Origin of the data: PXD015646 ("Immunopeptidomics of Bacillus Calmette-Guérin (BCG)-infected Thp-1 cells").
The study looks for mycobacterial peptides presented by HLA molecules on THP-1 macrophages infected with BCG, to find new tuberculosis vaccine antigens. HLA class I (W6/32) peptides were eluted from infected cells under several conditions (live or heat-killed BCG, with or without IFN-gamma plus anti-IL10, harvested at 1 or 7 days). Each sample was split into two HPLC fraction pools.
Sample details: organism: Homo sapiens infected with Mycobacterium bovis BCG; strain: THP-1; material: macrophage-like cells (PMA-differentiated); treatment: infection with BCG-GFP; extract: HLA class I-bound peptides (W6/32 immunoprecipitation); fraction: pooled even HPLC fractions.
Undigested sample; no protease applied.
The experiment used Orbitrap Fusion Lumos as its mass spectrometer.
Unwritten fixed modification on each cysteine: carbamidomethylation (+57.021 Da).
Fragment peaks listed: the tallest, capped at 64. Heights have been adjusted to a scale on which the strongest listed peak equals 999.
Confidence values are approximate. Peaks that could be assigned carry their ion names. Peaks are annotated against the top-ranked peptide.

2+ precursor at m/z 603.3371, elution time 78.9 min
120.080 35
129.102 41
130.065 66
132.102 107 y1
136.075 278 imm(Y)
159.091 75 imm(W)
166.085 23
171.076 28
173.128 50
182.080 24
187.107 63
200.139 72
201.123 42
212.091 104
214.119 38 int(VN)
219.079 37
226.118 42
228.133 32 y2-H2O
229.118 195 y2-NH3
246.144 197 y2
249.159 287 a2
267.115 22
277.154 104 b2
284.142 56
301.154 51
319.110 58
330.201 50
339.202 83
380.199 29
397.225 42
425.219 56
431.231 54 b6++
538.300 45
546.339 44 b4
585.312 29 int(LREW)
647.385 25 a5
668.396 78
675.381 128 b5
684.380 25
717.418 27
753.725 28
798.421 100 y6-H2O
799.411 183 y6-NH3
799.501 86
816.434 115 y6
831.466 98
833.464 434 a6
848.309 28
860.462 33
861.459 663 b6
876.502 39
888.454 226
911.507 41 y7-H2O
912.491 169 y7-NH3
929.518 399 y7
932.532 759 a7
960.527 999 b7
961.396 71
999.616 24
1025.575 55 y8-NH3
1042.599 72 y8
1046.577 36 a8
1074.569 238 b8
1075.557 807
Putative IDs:
1. YLLREWVNL (confident, 99%)
Modifications: none
Calculated monoisotopic mass: 1204.6604 Da
Mass error: -0.7 ppm
Intensity explained: 69%
Bond coverage: 8 of 8
Protein: CCR4-NOT transcription complex subunit 1 (CNOT1, A5YKK6)
Protein positions: 1854-1862
Observed mass: 1204.660 Da